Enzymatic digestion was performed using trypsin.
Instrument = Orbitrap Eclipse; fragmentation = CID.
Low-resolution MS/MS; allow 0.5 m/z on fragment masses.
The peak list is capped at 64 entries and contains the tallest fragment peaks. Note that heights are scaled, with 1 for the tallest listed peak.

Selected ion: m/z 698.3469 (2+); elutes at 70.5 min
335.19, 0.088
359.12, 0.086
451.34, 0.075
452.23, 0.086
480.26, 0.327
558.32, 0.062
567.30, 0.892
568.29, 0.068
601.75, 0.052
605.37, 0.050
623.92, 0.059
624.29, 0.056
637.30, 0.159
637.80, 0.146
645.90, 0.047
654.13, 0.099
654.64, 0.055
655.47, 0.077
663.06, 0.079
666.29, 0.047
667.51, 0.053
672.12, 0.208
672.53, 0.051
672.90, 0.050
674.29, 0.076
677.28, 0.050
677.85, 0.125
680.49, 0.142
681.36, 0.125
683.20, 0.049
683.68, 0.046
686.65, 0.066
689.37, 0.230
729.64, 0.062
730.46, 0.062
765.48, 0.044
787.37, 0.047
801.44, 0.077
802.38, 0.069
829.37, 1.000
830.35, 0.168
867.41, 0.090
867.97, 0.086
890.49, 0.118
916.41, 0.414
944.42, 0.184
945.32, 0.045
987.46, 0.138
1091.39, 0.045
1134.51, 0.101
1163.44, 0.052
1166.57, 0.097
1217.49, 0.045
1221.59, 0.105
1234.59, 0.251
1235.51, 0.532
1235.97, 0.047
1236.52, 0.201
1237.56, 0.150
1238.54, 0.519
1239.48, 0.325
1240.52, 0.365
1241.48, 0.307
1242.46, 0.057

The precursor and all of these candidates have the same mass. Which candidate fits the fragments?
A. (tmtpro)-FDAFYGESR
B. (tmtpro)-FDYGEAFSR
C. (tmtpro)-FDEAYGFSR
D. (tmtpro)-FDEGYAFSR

(B)

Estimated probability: 99%
Annotated peaks: 829.37 is y_7; 567.30 is b_2; 916.41 is b_5; 480.26 is y_4; 689.37 is precursor-H2O++; 944.42 is y_8; 830.35 is y_7 M+1; 987.46 is b_6; 1221.59 is b_8; 1134.51 is b_7; 452.23 is b_1; 568.29 is b_2 M+1; 787.37 is b_4; 666.29 is y_6; 945.32 is y_8 M+1